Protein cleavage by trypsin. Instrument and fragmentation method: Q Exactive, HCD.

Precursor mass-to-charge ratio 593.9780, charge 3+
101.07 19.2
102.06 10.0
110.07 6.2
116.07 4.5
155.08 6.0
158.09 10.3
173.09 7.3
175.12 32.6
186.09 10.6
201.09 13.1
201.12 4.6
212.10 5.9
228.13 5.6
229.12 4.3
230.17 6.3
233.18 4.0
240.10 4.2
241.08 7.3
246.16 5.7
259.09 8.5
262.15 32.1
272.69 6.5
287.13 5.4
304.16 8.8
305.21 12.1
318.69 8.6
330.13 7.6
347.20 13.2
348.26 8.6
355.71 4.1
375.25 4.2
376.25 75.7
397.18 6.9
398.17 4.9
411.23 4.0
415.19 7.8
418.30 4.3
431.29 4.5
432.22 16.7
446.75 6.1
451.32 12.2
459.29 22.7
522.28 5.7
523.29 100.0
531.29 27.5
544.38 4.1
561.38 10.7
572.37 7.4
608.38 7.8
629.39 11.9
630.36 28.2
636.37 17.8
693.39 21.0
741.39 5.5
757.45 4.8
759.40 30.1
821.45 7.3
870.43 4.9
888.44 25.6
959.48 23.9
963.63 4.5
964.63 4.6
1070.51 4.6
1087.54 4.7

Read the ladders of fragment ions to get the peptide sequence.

A precursor at m/z 593.9780 with charge 3+ means a neutral mass of 1778.912 Da.

From a start of water plus a proton (19.018), the y ions read from the C-terminal end:
y1 175.12: +156.10 = R
y2 304.16: +129.04 = E
y3 432.22: +128.06 = Q
y4 531.29: +99.07 = V
y5 630.36: +99.07 = V
y6 759.40: +129.04 = E
y7 888.44: +129.04 = E
y8 959.48: +71.04 = A
y9 1087.54: +128.06 = Q
Remainder from the last y ion to MH+: 692.38 = a stretch that the mass alone does not identify

Start at 1.007 (a proton) and follow the b series from the N-terminus:
b1 376.25: +375.24 = A with the terminal +304.21
b2 523.29: +147.04 = M(+15.99)
b3 636.37: +113.08 = L/I
b4 693.39: +57.02 = G
b5 821.45: +128.06 = Q

The matched peptide is [TMTpro]-AM[Oxidation]LGQAEEVVQER, calculated mass 1778.916 Da. The masses do not tell L from I, so that choice is not read from the ladders.

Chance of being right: 99%
Assigned peaks: 175.12: y1; 304.16: y2; 432.22: y3; 531.29: y4; 630.36: y5; 759.40: y6; 888.44: y7; 959.48: y8; 1087.54: y9; 376.25: b1; 523.29: b2; 636.37: b3; 693.39: b4; 821.45: b5; 158.09: y1-NH3; 287.13: y2-NH3; 415.19: y3-NH3; 741.39: y6-H2O; 870.43: y7-H2O; 1070.51: y9-NH3; 459.29: b2-CH4SO; 572.37: b3-CH4SO; 629.39: b4-CH4SO; 757.45: b5-CH4SO; 348.26: a1; 608.38: a3; 173.09: AE-CO internal; 186.09: GQ internal; 201.09: AE internal; 201.12: EV-CO internal; 228.13: VQ internal; 229.12: EV internal; 241.08: EE-H2O internal; 259.09: EE internal; 330.13: AEE internal; 101.07: immonium Q; 102.06: immonium E; 305.21: whole tag